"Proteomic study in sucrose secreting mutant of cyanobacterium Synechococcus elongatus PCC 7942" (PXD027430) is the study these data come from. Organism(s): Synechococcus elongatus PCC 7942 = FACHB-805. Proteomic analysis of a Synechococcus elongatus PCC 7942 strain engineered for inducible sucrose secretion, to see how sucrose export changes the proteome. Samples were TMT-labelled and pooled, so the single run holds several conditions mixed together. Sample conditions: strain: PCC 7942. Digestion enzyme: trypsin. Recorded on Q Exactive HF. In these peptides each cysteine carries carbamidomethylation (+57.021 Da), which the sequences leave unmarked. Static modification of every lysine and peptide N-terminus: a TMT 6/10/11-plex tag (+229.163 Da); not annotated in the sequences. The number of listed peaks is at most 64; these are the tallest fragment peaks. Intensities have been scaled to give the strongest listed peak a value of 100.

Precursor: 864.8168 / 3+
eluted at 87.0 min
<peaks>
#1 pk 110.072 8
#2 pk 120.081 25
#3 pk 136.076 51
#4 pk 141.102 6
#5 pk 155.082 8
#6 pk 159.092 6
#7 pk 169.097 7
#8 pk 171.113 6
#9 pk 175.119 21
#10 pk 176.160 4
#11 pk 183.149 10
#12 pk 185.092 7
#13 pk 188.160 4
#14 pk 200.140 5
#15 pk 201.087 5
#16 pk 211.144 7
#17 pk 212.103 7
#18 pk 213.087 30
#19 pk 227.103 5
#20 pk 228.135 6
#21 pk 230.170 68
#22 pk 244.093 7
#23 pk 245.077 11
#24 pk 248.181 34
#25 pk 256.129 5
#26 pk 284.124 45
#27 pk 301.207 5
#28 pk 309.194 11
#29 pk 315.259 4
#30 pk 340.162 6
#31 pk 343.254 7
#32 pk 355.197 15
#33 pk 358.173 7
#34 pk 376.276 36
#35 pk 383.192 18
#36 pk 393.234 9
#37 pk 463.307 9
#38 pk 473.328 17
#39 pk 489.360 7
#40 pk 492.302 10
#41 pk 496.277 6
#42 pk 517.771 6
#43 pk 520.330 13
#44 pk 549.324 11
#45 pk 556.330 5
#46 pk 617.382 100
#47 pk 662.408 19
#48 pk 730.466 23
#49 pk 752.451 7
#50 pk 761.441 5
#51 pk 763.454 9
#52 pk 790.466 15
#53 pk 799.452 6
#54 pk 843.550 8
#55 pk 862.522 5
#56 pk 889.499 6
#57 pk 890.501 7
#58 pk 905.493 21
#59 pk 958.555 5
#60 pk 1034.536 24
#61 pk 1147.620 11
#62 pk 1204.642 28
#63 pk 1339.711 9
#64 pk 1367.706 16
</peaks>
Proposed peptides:
1. YVGLQDELGYPDAVILPGSK | 0.99
PTMs: only the fixed ones
Monoisotopic mass: 2591.4253 Da
Mass error: +1.3 ppm
Matched intensity: 72%
Bonds covered: 16 of 19
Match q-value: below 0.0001
Precursor neutral mass: 2591.429 Da
Identified fragments: immonium Y (136.08), PG internal (155.08), GL internal (171.11), LP-CO internal (183.15), PD-CO internal (185.09), LP internal (211.14), PD internal (213.09), tag ion (230.17), QD internal (244.09), DE internal (245.08), PDA internal (284.12), y4++ (309.19), LPGS internal (355.20), y1 (376.28), PDAV internal (383.19), b1 (393.23), y2 (463.31), b2 (492.30), PDAVI internal (496.28), y3 (520.33), b3 (549.32), y9-NH3++ (556.33), y4 (617.38), b4 (662.41), y5 (730.47), b5 (790.47), y6 (843.55), b6 (905.49), b7 (1034.54), b8 (1147.62), b9 (1204.64), a10 (1339.71), b10 (1367.71)